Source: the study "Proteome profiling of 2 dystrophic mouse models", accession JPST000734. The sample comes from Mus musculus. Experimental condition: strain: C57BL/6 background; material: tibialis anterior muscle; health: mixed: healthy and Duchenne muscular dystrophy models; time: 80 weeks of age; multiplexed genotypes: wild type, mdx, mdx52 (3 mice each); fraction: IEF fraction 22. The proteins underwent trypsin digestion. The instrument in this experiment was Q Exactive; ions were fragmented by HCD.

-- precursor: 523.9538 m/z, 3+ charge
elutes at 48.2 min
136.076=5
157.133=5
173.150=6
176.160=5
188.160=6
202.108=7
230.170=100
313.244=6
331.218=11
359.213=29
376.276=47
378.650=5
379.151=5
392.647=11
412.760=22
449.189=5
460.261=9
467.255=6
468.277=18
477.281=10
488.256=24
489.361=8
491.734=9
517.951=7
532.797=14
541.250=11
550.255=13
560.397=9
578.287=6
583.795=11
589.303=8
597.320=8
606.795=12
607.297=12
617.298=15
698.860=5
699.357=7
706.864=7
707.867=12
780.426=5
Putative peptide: unassigned
Precursor neutral mass: 1568.840 Da